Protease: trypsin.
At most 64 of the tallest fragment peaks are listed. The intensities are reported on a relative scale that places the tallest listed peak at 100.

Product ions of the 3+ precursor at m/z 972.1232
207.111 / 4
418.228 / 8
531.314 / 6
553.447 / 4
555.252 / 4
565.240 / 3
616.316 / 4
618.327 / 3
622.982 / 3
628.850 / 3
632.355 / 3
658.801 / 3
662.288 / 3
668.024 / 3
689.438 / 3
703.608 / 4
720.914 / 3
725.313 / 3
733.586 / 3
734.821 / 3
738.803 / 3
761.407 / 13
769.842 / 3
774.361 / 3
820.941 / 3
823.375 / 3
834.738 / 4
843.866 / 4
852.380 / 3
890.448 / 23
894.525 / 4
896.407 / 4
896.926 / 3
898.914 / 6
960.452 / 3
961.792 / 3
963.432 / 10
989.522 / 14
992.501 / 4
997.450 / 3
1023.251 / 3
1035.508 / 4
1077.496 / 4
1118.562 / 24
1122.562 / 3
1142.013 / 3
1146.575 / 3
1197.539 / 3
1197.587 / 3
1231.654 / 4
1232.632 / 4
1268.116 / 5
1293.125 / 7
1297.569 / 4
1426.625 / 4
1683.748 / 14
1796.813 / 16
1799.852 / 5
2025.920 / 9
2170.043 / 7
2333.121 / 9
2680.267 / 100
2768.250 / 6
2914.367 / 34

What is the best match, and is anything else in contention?
SFPSYYTSHVQEEQIEVEETIEAAK
Confidence: firm

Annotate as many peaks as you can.
418.228 y4 | 531.314 y5 +I | 632.355 y6 +T | 761.407 y7 +E | 890.448 y8 +E | 989.522 y9 +V | 1118.562 y10 +E | 1231.654 y11 +I | 616.316 y11++ | 2170.043 y19 | 2333.121 y20 +Y | 2680.267 y23 +PSY | 1297.569 b11 | 1426.625 b12 +E | 1683.748 b14 +EQ | 1796.813 b15 +I | 898.914 b15++ | 963.432 b16++ +E | 1077.496 b18++ +VE | 1142.013 b19++ +E | 2768.250 b24 | 207.111 a2 | 2914.367 parent

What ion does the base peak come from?
m/z: 2680.267 | Ion: y23 | Description: the last 23 residues (PSYYTSHVQEEQIEVEETIEAAK), charge 1+

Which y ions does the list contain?
y4, y5, y6, y7, y8, y9, y10, y11, y19, y20 and y23.